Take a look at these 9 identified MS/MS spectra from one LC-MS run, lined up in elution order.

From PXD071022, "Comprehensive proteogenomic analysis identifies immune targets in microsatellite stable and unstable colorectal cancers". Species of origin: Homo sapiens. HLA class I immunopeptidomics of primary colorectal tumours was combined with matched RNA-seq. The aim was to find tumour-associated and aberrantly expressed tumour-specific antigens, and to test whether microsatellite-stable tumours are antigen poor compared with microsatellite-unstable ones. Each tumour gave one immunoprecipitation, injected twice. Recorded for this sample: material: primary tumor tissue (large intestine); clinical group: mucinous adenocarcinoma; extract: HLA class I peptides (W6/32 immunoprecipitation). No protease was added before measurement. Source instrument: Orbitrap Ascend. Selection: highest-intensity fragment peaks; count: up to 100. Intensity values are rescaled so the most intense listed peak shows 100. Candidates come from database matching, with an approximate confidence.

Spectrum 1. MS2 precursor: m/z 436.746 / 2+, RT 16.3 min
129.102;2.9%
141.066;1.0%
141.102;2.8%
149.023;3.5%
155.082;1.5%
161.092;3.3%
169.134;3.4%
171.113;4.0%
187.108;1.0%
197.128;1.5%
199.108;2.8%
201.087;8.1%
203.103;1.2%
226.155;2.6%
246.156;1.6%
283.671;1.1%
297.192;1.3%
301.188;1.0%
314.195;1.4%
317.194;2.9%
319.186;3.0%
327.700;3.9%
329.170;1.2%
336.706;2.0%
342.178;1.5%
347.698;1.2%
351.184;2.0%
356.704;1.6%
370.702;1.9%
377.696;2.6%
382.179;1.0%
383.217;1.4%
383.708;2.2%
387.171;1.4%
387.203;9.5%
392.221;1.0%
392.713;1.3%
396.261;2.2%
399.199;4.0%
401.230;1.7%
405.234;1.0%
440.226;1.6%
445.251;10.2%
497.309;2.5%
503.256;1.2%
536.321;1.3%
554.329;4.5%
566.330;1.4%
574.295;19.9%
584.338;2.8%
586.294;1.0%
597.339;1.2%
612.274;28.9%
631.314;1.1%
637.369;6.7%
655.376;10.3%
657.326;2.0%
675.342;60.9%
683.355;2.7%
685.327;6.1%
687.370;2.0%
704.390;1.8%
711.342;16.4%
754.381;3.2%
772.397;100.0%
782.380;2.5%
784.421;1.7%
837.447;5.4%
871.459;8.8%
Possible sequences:
1. APKVTGTQA (90%)
Chemical formula: C37H65N11O13; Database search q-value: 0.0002; Protein match: Rho GTPase-activating protein SYDE2 (SYDE2, Q5VT97); Position in protein: 213-221; Protein's organism: Homo sapiens; Residues the ladder does not order: none
Peaks accounted for: 655.376 b7+; 201.087 y2-NH3+; 637.369 b7-H2O+; 554.329 b6+; 319.186 b7-H2O++; 141.102 a2+; 497.309 b5+; 396.261 b4+; 383.708 b8-NH3++; 687.370 y7-NH3+; 704.390 y7+; 401.230 y8++; 784.421 y8-NH3+; 383.217 b8-H2O++; 536.321 b6-H2O+; 297.192 b3+; 392.713 y8-NH3++; 392.221 b8++

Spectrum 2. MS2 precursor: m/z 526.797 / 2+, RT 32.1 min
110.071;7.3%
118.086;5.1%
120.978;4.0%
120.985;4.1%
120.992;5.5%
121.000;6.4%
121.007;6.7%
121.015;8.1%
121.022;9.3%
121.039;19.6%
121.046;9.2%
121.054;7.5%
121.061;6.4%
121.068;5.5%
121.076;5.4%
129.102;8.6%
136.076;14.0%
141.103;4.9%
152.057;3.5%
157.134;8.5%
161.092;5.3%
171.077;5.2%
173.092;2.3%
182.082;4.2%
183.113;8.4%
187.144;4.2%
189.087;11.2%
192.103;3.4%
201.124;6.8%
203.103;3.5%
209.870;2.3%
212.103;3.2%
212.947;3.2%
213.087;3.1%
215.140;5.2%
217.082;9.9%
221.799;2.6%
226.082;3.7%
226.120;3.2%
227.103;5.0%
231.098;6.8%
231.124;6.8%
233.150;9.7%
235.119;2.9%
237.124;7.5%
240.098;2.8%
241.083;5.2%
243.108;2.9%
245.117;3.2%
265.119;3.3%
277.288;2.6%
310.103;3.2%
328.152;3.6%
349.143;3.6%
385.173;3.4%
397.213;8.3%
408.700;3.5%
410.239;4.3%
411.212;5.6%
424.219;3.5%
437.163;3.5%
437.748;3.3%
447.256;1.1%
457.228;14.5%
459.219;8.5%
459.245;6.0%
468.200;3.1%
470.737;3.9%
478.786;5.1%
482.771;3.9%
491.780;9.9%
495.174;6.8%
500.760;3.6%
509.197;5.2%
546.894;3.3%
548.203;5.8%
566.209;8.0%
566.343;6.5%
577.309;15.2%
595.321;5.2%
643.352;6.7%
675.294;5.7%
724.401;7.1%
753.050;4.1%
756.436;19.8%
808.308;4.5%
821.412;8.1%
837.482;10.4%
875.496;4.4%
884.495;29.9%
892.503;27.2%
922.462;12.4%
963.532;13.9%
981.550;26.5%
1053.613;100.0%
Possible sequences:
1. APQLRPAGTAA (99%)
Chemical formula: C45H77N15O14; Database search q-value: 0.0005; Protein match: KN motif and ankyrin repeat domain-containing protein 2 (KANK2, Q63ZY3); Position in protein: 544-554; Protein's organism: Homo sapiens; Residues the ladder does not order: P6-T9
Peaks accounted for: 884.495 y9+; 892.503 b9+; 981.550 y10+; 756.436 y8+; 963.532 b10+; 643.352 y7+; 566.343 b5+; 161.092 y2+; 141.103 a2+; 410.239 b4+; 482.771 y10-NH3++; 437.748 b9-H2O++; 226.120 internal PAG

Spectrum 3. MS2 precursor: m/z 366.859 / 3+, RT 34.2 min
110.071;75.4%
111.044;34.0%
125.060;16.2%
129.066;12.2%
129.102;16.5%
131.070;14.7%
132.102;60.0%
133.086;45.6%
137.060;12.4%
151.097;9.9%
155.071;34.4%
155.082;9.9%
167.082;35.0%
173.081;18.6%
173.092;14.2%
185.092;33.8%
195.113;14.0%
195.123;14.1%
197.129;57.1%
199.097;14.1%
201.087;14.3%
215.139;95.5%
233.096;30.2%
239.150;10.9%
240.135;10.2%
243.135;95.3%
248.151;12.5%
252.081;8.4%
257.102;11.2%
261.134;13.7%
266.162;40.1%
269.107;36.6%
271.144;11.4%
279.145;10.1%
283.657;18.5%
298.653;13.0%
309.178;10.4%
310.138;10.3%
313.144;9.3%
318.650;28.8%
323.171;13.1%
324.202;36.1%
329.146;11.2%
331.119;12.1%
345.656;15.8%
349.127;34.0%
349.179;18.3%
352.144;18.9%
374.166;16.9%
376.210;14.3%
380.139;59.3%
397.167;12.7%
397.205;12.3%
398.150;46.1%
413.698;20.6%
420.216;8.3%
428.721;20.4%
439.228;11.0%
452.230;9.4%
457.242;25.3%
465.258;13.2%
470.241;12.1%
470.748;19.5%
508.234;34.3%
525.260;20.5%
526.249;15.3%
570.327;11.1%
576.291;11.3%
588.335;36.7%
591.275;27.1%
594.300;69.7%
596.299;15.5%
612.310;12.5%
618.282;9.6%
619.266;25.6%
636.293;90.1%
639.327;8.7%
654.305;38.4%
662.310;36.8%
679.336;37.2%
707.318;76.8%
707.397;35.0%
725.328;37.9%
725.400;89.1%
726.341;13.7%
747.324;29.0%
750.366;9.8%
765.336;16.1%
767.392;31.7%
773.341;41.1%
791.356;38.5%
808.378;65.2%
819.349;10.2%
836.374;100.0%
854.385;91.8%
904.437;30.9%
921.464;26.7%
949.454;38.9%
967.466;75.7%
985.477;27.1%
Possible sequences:
1. IEMHKQAEI (99%)
Chemical formula: C47H79N13O15S; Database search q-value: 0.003; Residues the ladder does not order: A7-E8
Peaks accounted for: 215.139 a2+; 243.135 b2+; 725.400 y6+; 967.466 b8+; 110.071 immonium H; 132.102 y1+; 380.139 internal EMH-H2O; 398.150 internal EMH; 949.454 b8-H2O+; 588.335 y5+; 767.392 b6+; 985.477 y8+; 457.242 internal KQAE; 525.260 internal MHKQ; 428.721 y7++; 465.258 internal HKQA; 397.205 internal MHK; 329.146 internal QAE; 570.327 y5-H2O+; 750.366 b6-NH3+; 639.327 b5+

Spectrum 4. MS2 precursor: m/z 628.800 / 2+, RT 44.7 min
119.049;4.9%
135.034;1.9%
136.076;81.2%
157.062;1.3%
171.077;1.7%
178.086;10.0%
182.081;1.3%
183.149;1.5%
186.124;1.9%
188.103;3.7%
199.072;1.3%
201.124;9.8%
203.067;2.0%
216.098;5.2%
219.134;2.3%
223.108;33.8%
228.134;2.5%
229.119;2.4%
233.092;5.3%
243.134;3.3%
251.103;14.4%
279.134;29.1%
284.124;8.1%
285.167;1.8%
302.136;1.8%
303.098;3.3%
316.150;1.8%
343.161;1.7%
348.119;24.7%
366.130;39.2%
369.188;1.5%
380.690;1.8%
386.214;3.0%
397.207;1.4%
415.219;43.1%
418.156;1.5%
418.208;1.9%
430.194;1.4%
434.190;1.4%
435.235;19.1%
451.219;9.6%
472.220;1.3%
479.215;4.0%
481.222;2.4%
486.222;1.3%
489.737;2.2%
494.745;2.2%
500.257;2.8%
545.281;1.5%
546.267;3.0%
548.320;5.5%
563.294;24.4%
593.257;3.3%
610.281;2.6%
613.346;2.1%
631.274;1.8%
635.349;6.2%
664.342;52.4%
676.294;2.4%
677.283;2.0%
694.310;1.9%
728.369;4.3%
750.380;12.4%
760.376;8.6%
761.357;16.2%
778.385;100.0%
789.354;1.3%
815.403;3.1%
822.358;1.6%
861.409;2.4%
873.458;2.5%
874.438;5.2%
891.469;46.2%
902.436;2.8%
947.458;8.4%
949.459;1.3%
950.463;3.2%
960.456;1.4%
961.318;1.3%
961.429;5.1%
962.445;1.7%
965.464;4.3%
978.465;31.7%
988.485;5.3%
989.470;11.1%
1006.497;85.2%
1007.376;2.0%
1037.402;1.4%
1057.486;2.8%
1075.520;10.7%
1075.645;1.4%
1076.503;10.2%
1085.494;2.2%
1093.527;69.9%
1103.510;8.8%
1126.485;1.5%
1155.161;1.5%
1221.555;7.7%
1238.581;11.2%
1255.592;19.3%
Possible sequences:
1. YSDLNTQRPY (99%)
Chemical formula: C55H81N15O19; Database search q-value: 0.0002; Protein match: TYRO protein tyrosine kinase-binding protein (TYROBP, O43914); Position in protein: 102-111; Protein's organism: Homo sapiens; Residues the ladder does not order: none
Peaks accounted for: 778.385 y6+; 1006.497 y8+; 136.076 immonium Y; 1093.527 y9+; 664.342 y5+; 891.469 y7+; 366.130 b3+; 223.108 a2+; 978.465 b8+; 279.134 y2+; 348.119 b3-H2O+; 563.294 y4+; 435.235 y3+; 761.357 y6-NH3+; 251.103 b2+; 989.470 y8-NH3+; 1075.520 b9+; 1076.503 y9-NH3+; 201.124 internal DL-CO; 451.219 a4+; 760.376 y6-H2O+; 988.485 y8-H2O+; 233.092 b2-H2O+; 874.438 y7-NH3+; 216.098 internal NT; 479.215 b4+; 188.103 internal NT-CO; 593.257 b5+; 546.267 y4-NH3+; 386.214 internal TQR; 500.257 internal NTQR; 873.458 y7-H2O+; 228.134 internal LN; 481.222 b8-NH3++; 676.294 b6-H2O+; 229.119 internal DL; 489.737 b8++; 494.745 y8-H2O++; 677.283 b6-NH3+; 203.067 internal SD; 418.208 y3-NH3+; 694.310 b6+; 380.690 y6-H2O++; 316.150 internal SDL; 285.167 internal QR; 343.161 internal DLN; 822.358 b7+; 545.281 y4-H2O+; 960.456 b8-H2O+; 430.194 internal SDLN; 182.081 y1+

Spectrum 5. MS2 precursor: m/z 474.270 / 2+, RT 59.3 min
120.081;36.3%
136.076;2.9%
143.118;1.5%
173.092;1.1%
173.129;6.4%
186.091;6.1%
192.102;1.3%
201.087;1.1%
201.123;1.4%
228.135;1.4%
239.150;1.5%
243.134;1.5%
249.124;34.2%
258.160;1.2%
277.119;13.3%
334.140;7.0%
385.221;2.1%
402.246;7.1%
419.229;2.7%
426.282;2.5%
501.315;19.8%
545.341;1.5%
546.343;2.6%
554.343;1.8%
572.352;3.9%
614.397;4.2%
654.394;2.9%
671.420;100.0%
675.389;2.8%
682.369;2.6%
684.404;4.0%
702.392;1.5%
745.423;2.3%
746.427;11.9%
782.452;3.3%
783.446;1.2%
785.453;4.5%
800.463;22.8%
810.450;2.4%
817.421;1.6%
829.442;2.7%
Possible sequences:
1. FEGIVRQV (98%)
Chemical formula: C43H70N12O12; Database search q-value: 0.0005; Protein match: GTP-binding protein GEM (GEM, P55040); Position in protein: 232-239; Protein's organism: Homo sapiens; Residues the ladder does not order: Q7-V8
Peaks accounted for: 671.420 y6+; 120.081 immonium F; 249.124 a2+; 800.463 y7+; 501.315 y4+; 277.119 b2+; 402.246 y3+; 334.140 b3+; 614.397 y5+; 782.452 y7-H2O+; 654.394 y6-NH3+; 426.282 internal GIVR; 385.221 y3-NH3+; 702.392 b6+; 228.135 y2-H2O+

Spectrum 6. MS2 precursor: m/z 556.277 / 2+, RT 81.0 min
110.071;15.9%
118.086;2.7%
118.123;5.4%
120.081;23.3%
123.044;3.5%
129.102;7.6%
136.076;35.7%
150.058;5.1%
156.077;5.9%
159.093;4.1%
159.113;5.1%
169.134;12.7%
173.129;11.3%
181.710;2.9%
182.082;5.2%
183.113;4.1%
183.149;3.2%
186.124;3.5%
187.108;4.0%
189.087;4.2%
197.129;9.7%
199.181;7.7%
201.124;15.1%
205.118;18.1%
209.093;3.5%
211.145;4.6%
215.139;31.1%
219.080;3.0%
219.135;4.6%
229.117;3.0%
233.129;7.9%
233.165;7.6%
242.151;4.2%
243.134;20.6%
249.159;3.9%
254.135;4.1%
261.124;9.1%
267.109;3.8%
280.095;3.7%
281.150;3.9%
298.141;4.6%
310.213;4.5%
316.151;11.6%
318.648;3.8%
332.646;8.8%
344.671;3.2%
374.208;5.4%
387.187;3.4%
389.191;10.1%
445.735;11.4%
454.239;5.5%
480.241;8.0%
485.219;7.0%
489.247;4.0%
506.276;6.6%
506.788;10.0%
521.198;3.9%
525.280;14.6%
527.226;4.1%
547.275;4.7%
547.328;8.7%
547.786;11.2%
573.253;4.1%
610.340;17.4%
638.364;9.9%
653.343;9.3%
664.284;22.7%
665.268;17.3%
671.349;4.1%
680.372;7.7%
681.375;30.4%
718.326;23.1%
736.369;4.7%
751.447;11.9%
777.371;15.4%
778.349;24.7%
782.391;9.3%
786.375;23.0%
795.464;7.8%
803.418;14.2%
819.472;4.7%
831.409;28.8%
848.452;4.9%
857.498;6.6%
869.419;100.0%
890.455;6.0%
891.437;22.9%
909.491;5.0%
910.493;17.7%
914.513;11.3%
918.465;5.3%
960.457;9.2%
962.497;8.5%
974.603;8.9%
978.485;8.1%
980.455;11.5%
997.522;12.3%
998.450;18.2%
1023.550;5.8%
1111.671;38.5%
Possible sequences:
1. LESEFRSLM (99%)
Chemical formula: C48H78N12O16S; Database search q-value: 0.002; Protein match: Exocyst complex component 7 (EXOC7, Q9UPT5); Position in protein: 150-158; Protein's organism: Homo sapiens; Residues the ladder does not order: L1-E2, R6-L8
Peaks accounted for: 869.419 y7+; 215.139 a2+; 120.081 immonium F; 243.134 b2+; 980.455 y8-H2O+; 653.343 y5+; 782.391 y6+; 962.497 b8+; 506.276 y4+; 150.058 y1+; 547.275 parent-H2O++; 489.247 y4-NH3+

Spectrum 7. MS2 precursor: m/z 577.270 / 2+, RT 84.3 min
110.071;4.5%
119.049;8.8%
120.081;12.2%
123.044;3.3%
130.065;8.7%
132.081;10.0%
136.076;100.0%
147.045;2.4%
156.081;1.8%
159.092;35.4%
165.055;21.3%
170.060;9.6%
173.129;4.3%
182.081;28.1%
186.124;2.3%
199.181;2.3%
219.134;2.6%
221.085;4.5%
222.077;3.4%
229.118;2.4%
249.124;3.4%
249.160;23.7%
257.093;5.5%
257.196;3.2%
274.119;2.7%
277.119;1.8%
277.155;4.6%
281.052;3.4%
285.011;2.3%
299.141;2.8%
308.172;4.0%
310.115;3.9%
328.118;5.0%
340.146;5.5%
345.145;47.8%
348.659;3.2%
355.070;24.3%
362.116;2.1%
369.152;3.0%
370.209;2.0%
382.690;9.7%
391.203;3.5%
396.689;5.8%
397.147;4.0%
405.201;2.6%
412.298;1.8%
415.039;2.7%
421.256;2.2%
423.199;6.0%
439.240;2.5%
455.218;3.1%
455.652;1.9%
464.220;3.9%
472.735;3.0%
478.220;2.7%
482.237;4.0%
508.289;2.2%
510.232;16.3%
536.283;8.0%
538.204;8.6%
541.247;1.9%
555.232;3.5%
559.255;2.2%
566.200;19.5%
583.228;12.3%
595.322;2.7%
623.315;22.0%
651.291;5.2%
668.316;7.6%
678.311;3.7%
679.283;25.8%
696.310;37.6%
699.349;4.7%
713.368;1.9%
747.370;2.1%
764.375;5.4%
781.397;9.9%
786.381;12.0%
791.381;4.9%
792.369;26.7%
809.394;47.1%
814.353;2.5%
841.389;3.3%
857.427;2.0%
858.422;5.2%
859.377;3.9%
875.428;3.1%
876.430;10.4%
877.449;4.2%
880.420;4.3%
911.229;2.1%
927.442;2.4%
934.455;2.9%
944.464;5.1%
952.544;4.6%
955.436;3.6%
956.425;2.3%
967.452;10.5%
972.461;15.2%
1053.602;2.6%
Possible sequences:
1. WSDGHLIYY (99%)
Chemical formula: C56H72N12O15; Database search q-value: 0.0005; Protein match: Pleckstrin homology domain-containing family B member 2 (PLEKHB2, Q96CS7); Position in protein: 27-35; Protein's organism: Homo sapiens; Residues the ladder does not order: D3-H5
Peaks accounted for: 136.076 immonium Y; 345.145 y2+; 809.394 b7+; 696.310 b6+; 159.092 immonium W; 182.081 y1+; 249.160 internal IY-CO; 972.461 b8+; 583.228 b5+; 967.452 y8+; 781.397 a7+; 668.316 a6+; 423.199 internal DGHL; 944.464 a8+; 791.381 b7-H2O+; 277.155 internal IY; 110.071 immonium H; 880.420 y7+; 308.172 internal GHL; 397.147 internal SDGH; 310.115 internal DGH; 555.232 a5+; 348.659 b6++; 274.119 b2+; 405.201 b7++; 421.256 internal GHLI

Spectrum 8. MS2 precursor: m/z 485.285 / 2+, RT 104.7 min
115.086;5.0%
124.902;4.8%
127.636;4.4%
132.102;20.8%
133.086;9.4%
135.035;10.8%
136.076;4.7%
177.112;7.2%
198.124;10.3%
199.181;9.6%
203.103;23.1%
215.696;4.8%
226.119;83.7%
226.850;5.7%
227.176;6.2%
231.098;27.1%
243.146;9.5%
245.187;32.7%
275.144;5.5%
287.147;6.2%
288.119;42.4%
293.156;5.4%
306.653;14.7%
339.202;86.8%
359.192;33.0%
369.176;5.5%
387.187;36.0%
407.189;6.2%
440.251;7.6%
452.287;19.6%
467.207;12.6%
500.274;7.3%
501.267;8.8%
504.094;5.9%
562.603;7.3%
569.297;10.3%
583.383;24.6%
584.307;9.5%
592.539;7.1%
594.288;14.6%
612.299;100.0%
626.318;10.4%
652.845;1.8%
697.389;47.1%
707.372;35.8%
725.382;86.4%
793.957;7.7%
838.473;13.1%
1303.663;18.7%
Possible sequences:
1. TEGVPQLLI (99%)
Chemical formula: C44H76N10O14; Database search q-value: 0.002; Protein match: Collagen alpha-3(VI) chain (COL6A3, P12111); Position in protein: 1129-1137; Protein's organism: Homo sapiens; Residues the ladder does not order: T1-E2, P5-Q6
Peaks accounted for: 612.299 b6+; 339.202 internal PQL; 725.382 b7+; 226.119 internal PQ; 697.389 a7+; 288.119 b3+; 387.187 b4+; 707.372 b7-H2O+; 359.192 a4+; 245.187 y2+; 231.098 b2+; 583.383 y5+; 203.103 a2+; 132.102 y1+; 452.287 internal PQLL; 594.288 b6-H2O+; 838.473 b8+; 198.124 internal PQ-CO; 584.307 a6+; 227.176 y2-H2O+; 369.176 b4-H2O+

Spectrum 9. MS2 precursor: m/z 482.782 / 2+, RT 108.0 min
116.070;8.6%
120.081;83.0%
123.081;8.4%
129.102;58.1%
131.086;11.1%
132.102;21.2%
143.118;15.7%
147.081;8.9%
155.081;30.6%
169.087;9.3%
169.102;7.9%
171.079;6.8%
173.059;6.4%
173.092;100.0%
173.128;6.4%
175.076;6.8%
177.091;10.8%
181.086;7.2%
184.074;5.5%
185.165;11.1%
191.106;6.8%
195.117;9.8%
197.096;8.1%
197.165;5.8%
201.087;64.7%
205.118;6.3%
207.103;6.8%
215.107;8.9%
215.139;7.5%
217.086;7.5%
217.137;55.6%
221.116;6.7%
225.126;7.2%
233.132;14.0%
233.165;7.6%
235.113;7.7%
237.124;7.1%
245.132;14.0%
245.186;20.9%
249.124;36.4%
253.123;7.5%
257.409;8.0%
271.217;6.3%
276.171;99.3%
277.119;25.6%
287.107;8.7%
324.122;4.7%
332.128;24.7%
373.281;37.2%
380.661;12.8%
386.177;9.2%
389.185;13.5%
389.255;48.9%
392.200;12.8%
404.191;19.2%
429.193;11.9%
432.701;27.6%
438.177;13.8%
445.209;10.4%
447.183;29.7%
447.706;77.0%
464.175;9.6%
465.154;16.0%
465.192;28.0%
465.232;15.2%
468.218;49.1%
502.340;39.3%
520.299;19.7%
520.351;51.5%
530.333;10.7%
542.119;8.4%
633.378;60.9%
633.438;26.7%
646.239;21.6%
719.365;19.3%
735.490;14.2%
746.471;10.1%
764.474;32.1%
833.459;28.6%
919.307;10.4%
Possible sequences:
1. AEMIFKII (99%)
Chemical formula: C46H77N9O11S; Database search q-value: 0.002; Protein match: Sodium channel protein type 7 subunit alpha (SCN7A, Q01118); Position in protein: 550-557; Protein's organism: Homo sapiens; Residues the ladder does not order: A1-E2
Peaks accounted for: 173.092 a2+; 120.081 immonium F; 201.087 b2+; 520.351 y4+; 389.255 internal IFK; 502.340 y4-H2O+; 373.281 y3+; 764.474 y6+; 833.459 b7+; 633.438 y5+; 332.128 b3+; 132.102 y1+; 245.186 y2+; 520.299 internal MIFK; 392.200 internal MIF; 445.209 b4+